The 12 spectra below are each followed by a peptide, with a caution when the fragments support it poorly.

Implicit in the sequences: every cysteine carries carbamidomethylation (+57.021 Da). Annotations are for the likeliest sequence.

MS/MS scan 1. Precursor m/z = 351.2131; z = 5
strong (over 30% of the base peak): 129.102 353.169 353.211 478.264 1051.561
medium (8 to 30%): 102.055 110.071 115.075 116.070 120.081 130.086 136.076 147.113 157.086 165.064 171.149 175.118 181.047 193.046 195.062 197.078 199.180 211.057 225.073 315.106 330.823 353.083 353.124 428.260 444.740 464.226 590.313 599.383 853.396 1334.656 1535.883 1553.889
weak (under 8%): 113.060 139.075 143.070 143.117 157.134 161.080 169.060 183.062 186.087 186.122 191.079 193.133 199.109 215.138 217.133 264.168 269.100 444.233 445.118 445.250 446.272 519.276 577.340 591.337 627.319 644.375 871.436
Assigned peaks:
- y(1)+, 175.118
- y(7)++, 428.260
- b(10)++, 591.337
- H immonium, 110.071
- F immonium, 120.081
Candidates, best first:
1. KPQTRGKTFHGLLIR, probability 60%
2. anything else, probability 40%
Neutral mass: 1751.029 Da

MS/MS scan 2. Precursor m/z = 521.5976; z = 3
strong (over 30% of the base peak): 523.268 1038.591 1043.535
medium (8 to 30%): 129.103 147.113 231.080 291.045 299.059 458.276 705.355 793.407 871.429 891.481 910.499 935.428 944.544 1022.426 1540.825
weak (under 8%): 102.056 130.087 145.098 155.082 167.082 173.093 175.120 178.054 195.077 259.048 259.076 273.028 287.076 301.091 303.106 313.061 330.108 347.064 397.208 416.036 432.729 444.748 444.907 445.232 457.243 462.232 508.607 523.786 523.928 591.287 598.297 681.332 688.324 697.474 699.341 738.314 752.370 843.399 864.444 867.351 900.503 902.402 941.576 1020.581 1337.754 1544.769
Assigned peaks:
- y(1)+, 147.113
- y(8)+, 793.407
- y(8)++, 397.208
- y(9)+, 864.444
- y(9)++, 432.729
- b(6)+, 598.297
- b(7)+, 699.341
- y(1)-H2O+, 129.103
- y(1)-NH3+, 130.087
- b(7)-H2O+, 681.332
- b(8)-H2O+, 752.370
- E immonium, 102.056
Candidates, best first:
1. DRGTPATAGSSGETKK, probability 90%
Calculated mass: 1561.7696 Da
Share of listed intensity explained: 13%
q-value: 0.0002
Neutral mass: 1561.771 Da

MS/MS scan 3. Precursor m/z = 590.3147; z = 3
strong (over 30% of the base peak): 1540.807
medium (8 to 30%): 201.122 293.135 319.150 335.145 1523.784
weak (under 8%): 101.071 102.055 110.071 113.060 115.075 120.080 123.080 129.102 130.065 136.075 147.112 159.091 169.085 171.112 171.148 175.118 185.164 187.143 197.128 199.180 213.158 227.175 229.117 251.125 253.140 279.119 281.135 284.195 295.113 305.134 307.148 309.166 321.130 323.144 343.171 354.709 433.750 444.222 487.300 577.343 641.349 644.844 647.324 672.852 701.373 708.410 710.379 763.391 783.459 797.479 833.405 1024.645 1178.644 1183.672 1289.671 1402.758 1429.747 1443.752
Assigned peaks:
- y(1)+, 175.118
- y(4)+, 487.300
- y(5)+, 647.324
- y(6)+, 833.405
- y(10)++, 672.852
- y(11)+, 1443.752
- y(12)+, 1540.807
- b(2)+, 229.117
- y(12)-NH3+, 1523.784
- a(2)+, 201.122
- internal PV, 197.128
- internal PVRLNQ, 708.410
- Q immonium, 101.071
- W immonium, 159.091
Candidates, best first:
1. DLPVRLNQWCNVVR, probability 99%
Calculated mass: 1767.9203 Da
Share of listed intensity explained: 58%
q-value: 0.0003
Neutral mass: 1767.922 Da

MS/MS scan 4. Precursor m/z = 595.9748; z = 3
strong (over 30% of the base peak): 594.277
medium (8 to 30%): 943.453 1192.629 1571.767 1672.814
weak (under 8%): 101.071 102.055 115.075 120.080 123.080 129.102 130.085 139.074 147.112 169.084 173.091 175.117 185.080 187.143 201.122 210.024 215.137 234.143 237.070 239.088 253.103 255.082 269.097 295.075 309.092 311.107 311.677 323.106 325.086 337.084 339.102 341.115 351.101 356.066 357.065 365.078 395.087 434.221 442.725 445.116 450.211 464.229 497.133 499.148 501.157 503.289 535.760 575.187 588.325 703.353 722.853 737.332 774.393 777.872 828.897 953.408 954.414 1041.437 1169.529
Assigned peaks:
- y(1)+, 147.112
- y(5)+, 588.325
- y(6)+, 703.353
- y(7)+, 774.393
- y(14)+, 1571.767
- y(15)+, 1672.814
- b(2)+, 215.137
- b(8)++, 442.725
- y(1)-H2O+, 129.102
- y(1)-NH3+, 130.085
- y(14)-NH3++, 777.872
- b(8)-NH3++, 434.221
- a(2)+, 187.143
- Q immonium, 101.071
- E immonium, 102.055
Candidates, best first:
1. LTQERGQAQADLAQEK, probability 90%
Calculated mass: 1784.9017 Da
Share of listed intensity explained: 26%
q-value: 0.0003
Neutral mass: 1784.903 Da

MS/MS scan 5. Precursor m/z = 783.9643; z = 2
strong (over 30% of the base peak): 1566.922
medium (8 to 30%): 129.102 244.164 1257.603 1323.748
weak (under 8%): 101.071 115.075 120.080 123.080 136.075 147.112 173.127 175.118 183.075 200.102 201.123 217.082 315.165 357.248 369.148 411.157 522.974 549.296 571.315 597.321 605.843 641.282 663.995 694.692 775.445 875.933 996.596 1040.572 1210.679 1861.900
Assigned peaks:
- y(1)+, 147.112
- y(2)+, 244.164
- y(3)+, 357.248
- y(9)+, 996.596
- b(3)+, 315.165
- b(5)+, 571.315
- b(10)++, 549.296
- b(11)+, 1210.679
- b(11)++, 605.843
- b(12)+, 1323.748
- y(1)-H2O+, 129.102
- b(11)-NH3++, 597.321
- precursor-NH3++, 775.445
- precursor+, 1566.922
- Q immonium, 101.071
Candidates, best first:
1. KADQKAVDLQILPK, probability 90%
Calculated mass: 1565.9141 Da
Share of listed intensity explained: 79%
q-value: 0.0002
Neutral mass: 1565.914 Da

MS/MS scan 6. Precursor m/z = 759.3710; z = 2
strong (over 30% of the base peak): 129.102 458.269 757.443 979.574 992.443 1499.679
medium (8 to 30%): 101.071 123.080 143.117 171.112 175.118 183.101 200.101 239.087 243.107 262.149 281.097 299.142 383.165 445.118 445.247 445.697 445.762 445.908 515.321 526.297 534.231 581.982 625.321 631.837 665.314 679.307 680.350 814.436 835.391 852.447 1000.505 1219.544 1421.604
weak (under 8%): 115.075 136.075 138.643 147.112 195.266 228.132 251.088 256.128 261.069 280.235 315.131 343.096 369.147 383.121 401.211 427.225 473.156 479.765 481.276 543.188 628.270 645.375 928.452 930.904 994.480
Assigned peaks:
- y(1)+, 175.118
- y(2)+, 262.149
- y(4)+, 458.269
- y(9)+, 992.443
- b(2)+, 171.112
- b(5)+, 526.297
- y(12)-H2O++, 665.314
- a(2)+, 143.117
- Q immonium, 101.071
Candidates, best first:
1. AVQNIGNM(ox)DTPVSR, probability 90%
Calculated mass: 1516.7304 Da
Share of listed intensity explained: 22%
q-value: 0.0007
Neutral mass: 1516.727 Da

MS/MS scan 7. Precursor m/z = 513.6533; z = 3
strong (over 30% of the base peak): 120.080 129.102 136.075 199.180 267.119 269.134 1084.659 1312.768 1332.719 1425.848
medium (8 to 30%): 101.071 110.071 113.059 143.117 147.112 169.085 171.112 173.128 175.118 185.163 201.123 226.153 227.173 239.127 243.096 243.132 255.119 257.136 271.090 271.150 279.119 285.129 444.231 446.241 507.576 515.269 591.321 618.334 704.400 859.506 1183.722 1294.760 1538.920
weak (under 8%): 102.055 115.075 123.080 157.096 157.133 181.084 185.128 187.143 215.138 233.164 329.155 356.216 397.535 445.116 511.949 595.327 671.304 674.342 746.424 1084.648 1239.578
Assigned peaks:
- y(1)+, 175.118
- y(5)+, 618.334
- y(6)+, 746.424
- y(7)+, 859.506
- y(9)+, 1084.659
- y(10)+, 1183.722
- y(11)+, 1312.768
- y(12)+, 1425.848
- b(2)+, 227.173
- b(3)+, 356.216
- y(11)-H2O+, 1294.760
- a(2)+, 199.180
- E immonium, 102.055
Candidates, best first:
1. ILEVPKLKVCALR, probability 99%
Calculated mass: 1537.9378 Da
Share of listed intensity explained: 33%
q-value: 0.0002
Neutral mass: 1537.938 Da

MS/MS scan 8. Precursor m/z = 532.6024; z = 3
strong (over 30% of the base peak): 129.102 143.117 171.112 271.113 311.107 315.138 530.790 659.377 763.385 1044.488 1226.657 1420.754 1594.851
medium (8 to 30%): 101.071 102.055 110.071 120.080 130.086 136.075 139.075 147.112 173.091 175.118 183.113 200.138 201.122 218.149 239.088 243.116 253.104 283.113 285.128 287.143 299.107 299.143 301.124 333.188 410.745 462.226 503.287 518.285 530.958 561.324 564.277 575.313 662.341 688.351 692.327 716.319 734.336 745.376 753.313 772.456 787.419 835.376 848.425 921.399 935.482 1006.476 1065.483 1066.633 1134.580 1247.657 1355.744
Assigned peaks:
- y(1)+, 175.118
- y(3)+, 333.188
- y(4)+, 462.226
- y(5)+, 575.313
- y(6)+, 662.341
- y(7)+, 763.385
- b(8)+, 734.336
- b(12)+, 1134.580
- y(7)-H2O+, 745.376
- b(8)-H2O+, 716.319
- E immonium, 102.055
Candidates, best first:
1. SRTASGSSVTSLEGTR, probability 90%
Calculated mass: 1594.7911 Da
Share of listed intensity explained: 12%
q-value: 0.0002
Neutral mass: 1594.785 Da

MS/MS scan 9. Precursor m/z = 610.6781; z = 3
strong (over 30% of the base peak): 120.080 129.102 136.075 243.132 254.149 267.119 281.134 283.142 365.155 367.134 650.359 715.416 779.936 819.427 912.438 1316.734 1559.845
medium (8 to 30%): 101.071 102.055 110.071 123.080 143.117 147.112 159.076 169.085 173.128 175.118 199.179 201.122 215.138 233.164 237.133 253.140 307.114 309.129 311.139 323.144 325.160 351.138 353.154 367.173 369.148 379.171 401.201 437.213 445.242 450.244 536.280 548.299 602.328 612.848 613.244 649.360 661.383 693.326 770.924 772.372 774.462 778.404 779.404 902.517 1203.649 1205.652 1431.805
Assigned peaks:
- y(1)+, 147.112
- y(5)+, 548.299
- y(6)+, 661.383
- y(7)+, 774.462
- y(8)+, 902.517
- y(11)+, 1203.649
- y(11)++, 602.328
- y(12)+, 1316.734
- y(13)++, 715.416
- y(14)++, 779.936
- b(2)+, 159.076
- b(4)+, 401.201
- y(1)-H2O+, 129.102
- y(12)-NH3++, 650.359
- y(14)-H2O++, 770.924
- b(3)-H2O+, 254.149
- Q immonium, 101.071
- E immonium, 102.055
Candidates, best first:
1. GTIEILSDVQLIKTGDK, probability 99%
Calculated mass: 1829.0146 Da
Share of listed intensity explained: 29%
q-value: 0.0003
Neutral mass: 1829.012 Da

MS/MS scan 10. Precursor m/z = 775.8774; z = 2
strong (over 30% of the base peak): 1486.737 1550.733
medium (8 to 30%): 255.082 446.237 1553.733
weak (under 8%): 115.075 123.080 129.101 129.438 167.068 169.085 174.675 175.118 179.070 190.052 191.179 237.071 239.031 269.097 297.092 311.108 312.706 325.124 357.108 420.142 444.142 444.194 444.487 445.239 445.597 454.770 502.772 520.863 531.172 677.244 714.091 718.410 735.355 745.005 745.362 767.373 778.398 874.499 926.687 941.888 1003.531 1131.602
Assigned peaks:
- y(1)+, 175.118
- y(6)+, 718.410
- y(8)+, 874.499
- y(9)+, 1003.531
- y(10)+, 1131.602
- b(1)+, 190.052
- b(3)+, 420.142
- b(5)+, 677.244
- b(4)-NH3+, 531.172
- precursor-NH3++, 767.373
- precursor+, 1550.733
Candidates, best first:
1. (ac)-M(ox)ETQEGVSKQSIR, probability 90%
Calculated mass: 1549.7406 Da
Share of listed intensity explained: 47%
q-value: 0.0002
Neutral mass: 1549.740 Da

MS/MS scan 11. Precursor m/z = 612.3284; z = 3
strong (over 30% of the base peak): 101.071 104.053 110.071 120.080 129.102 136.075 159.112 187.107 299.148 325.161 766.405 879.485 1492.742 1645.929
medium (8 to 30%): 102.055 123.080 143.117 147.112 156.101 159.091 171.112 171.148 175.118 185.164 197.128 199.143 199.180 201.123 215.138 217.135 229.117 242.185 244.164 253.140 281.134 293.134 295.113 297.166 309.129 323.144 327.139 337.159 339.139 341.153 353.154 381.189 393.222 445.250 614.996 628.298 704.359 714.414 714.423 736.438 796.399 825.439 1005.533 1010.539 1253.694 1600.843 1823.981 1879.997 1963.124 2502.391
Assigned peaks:
- y(1)+, 147.112
- y(7)+, 766.405
- y(8)+, 879.485
- y(9)+, 1010.539
- b(2)+, 199.143
- b(8)+, 825.439
- y(1)-H2O+, 129.102
- a(2)+, 171.148
- Q immonium, 101.071
- E immonium, 102.055
- M immonium, 104.053
- Y immonium, 136.075
Candidates, best first:
1. VVGELAQQMIGYNLATK, probability 90%
Calculated mass: 1833.9659 Da
Share of listed intensity explained: 28%
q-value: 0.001
Neutral mass: 1833.963 Da

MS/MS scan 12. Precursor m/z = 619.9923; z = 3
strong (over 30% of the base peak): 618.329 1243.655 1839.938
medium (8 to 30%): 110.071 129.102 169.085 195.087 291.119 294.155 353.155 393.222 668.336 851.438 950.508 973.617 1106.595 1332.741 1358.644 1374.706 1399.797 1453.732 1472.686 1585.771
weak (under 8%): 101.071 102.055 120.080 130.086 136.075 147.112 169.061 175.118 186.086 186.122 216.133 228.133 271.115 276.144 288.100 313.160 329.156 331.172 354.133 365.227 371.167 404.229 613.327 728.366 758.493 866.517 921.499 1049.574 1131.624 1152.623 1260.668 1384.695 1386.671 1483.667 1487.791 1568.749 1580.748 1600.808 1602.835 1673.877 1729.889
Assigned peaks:
- y(1)+, 147.112
- y(10)+, 1131.624
- y(11)+, 1260.668
- y(12)+, 1374.706
- y(13)+, 1487.791
- y(16)+, 1729.889
- b(2)+, 186.086
- b(4)+, 371.167
- y(1)-H2O+, 129.102
- y(1)-NH3+, 130.086
- b(2)-NH3+, 169.061
- b(4)-H2O+, 353.155
- b(15)-H2O+, 1580.748
- a(1)+, 101.071
- E immonium, 102.055
Candidates, best first:
1. QGANINEIRQMSGAQIK, probability 90%
Calculated mass: 1856.9527 Da
Share of listed intensity explained: 16%
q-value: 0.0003
Neutral mass: 1856.955 Da

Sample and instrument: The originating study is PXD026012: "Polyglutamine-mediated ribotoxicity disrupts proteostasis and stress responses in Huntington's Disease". Organisms in this study: Homo sapiens and Mus musculus. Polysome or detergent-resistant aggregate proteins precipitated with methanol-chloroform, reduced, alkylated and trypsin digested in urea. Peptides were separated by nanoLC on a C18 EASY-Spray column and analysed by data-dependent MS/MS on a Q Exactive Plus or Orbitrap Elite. The peptides come from proteins digested with trypsin. Fragment m/z values are singly charged equivalents where a charge could be assigned, and as recorded otherwise.